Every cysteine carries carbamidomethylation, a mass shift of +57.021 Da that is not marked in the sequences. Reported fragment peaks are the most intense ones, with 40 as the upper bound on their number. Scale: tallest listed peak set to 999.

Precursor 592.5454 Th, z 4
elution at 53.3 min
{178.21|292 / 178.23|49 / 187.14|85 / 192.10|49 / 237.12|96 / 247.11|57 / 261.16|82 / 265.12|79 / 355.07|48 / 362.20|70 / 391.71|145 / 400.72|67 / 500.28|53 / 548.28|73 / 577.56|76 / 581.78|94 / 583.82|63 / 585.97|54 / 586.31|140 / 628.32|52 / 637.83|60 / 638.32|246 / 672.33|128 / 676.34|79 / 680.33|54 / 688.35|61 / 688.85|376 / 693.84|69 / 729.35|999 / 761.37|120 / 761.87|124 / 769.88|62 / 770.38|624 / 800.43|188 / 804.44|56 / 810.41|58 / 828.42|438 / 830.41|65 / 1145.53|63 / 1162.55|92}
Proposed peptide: LRTEGDGVYTLNN[+0.9840]EKQWTNK
Estimated confidence: low, 50%
Other candidates: LRTEGDGVYTLN[+0.9840]NEKQWTNK - low, 45%
The site of the modification is ambiguous.
Measured neutral mass: 2366.152 Da
What each peak is, taking the likeliest candidate:
y2	261.16
y3	362.20
y4	548.28
y5	676.34
y6	804.44
y9	1162.55
y9^2	581.78
y10^2	638.32
y11^2	688.85
y12^2	770.38
b4	500.28
b6	672.33
b7	729.35
b8	828.42
y9-NH3	1145.53
y11-NH3^2	680.33
y12-H2O^2	761.37
y12-NH3^2	761.87
b8-H2O	810.41
a8	800.43
int YT-CO	237.12
int YT-H2O	247.11
int YT	265.12

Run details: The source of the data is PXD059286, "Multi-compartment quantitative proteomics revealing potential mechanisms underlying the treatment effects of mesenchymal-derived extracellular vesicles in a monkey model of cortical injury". The sample material stems from Macaca mulatta. High Select depletion of abundant plasma proteins, detergent-cocktail extraction, precipitation and on-pellet trypsin digestion (SEPOD); nano-LC on 65 cm CSH C18 column, 180 min gradient, Orbitrap Fusion Lumos DDA, 240k MS1, HCD MS2 in Orbitrap. Conditions of this sample: material: depleted plasma; health: cortical injury of primary motor cortex; time: 14 days after injury (before second infusion). Proteolysis was carried out with trypsin. Fragment spectra were generated by HCD and measured on Orbitrap Fusion Lumos.